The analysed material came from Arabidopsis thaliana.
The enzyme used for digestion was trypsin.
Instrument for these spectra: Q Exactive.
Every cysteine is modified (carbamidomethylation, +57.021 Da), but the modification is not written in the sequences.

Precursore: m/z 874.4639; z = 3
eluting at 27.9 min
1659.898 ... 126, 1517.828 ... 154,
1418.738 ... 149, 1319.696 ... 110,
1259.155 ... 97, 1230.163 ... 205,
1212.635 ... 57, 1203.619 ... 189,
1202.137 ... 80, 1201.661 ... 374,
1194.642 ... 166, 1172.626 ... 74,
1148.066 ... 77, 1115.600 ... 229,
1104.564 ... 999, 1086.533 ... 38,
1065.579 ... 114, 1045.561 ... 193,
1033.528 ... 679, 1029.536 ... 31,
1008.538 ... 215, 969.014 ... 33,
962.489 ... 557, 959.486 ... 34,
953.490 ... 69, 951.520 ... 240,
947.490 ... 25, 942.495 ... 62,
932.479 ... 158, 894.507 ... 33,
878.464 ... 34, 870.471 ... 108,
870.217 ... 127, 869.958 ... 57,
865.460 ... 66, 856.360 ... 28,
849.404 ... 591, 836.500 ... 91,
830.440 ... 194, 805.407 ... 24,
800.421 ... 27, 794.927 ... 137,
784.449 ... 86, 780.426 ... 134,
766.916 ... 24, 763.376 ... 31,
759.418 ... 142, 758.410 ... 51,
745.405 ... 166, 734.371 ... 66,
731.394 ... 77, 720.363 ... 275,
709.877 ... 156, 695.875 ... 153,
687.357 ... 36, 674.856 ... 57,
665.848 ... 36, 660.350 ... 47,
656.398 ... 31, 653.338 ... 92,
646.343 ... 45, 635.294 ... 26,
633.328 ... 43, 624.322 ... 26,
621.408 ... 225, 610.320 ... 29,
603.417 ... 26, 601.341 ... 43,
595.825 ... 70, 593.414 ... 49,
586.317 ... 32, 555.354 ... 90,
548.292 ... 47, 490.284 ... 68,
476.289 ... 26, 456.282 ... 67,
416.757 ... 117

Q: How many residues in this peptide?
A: Residues: 26.

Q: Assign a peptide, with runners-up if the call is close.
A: VVKEVTGAKYDDLVAAIETARSAASG, 0.99

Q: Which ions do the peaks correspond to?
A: 456.282 [b4] | 555.354 [b5] | 595.825 [b11++] | 653.338 [b12++] | 656.398 [b6] | 709.877 [b13++] | 720.363 [y8] | 759.418 [b14++] | 784.449 [b8] | 794.927 [b15++] | 830.440 [b16++] | 849.404 [y9] | 942.495 [b18-H2O++] | 951.520 [b18++] | 962.489 [y10] | 1033.528 [y11] | 1104.564 [y12] | 1115.600 [b21++] | 1148.066 [y23++] | 1172.626 [b11-H2O] | 1194.642 [b23++] | 1203.619 [y13] | 1230.163 [b24++] | 1418.738 [b13] | 1517.828 [b14] | 1659.898 [b16]

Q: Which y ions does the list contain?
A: y8, y9, y10, y11, y12, y13 and y23.